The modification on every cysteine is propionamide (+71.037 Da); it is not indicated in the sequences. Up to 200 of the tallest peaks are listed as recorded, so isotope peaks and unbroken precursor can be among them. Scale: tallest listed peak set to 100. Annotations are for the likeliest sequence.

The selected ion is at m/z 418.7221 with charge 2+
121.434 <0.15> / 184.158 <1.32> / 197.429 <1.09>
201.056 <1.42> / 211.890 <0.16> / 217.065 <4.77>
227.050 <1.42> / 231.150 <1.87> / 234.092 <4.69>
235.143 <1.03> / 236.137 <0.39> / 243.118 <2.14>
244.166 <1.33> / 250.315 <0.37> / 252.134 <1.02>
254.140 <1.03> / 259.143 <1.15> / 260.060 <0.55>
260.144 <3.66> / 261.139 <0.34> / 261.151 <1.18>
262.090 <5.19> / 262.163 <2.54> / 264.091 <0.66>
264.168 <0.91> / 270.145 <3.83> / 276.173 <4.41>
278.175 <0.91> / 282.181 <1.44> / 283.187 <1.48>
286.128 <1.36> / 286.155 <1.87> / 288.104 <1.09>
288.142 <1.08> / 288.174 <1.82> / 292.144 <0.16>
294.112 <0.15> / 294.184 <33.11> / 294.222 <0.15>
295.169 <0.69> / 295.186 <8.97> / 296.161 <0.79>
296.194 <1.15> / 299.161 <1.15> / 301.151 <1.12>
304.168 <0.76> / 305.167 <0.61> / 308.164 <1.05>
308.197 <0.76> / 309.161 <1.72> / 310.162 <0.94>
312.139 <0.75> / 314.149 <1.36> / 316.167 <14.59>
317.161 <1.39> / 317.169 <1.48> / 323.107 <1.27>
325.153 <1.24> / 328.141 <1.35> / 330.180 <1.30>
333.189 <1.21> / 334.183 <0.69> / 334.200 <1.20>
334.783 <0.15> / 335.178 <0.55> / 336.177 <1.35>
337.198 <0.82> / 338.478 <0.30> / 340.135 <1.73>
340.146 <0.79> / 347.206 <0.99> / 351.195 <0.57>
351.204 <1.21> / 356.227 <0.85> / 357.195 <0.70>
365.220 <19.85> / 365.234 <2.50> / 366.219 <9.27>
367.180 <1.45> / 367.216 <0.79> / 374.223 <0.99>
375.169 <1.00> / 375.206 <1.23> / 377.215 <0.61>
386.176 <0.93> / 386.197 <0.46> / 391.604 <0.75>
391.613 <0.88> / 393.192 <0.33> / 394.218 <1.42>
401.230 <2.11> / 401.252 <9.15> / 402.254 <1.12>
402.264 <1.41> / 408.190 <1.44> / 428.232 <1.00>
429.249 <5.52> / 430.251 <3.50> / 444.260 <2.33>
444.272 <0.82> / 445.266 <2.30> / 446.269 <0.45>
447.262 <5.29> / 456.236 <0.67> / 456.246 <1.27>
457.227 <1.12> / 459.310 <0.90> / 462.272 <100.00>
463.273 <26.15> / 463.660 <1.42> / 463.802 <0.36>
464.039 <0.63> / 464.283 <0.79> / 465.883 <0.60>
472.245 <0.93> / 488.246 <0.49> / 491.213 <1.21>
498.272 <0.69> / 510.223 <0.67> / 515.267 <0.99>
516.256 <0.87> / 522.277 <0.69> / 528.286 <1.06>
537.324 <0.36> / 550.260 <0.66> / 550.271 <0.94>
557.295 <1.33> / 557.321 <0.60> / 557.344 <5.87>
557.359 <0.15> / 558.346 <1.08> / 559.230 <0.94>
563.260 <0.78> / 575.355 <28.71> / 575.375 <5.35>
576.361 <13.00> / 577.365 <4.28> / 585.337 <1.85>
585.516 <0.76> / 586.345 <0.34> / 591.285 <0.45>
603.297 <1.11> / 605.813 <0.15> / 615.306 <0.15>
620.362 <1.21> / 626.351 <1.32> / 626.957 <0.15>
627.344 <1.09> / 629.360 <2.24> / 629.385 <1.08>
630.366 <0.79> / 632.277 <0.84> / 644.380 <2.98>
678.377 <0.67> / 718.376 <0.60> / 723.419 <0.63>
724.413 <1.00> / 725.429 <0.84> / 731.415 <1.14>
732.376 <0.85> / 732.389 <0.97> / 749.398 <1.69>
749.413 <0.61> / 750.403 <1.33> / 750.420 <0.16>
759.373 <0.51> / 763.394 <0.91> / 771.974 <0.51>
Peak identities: 294.184: y2 +FK, 365.220: y3 +A, 462.272: y4 +P, 575.355: y5 +L, 749.398: y6 +C, 375.206: y6++, 262.090: b2 +SC, 375.169: b3 +L, 276.173: y2-H2O, 347.206: y3-H2O, 444.260: y4-H2O, 732.376: y6-NH3, 234.092: a2, 282.181: internal LPA, 316.167: internal PAF, 429.249: internal LPAF, 295.186: y2 iso1, 317.169: internal PAF iso1, 463.273: y4 iso1, 576.361: y5 iso1, 577.365: y5 iso2, 750.403: y6 iso1
Call: SCLPAFK
Match probability: 95%
Next best: none found
Modifications: only the fixed ones
Elemental formula: C38H61N9O10S
Monoisotopic mass: 835.4262 Da
Source protein: Cytoplasmic dynein 1 heavy chain 1 (DYNC1H1, Q14204)
Location: 3939-3945
Organism: Homo sapiens
Observed mass: 835.430 Da
Specificity: one end was not made by the enzyme
Order not fixed by the main ion series: F6-K7

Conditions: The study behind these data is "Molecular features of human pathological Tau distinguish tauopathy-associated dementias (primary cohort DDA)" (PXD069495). Taxon: Homo sapiens. Sample details: material: cerebral cortex; clinical group: chronic traumatic encephalopathy; extract: sarkosyl-insoluble fraction. The protein sample was treated with trypsin for digestion. What were the spectra measured on? timsTOF Pro.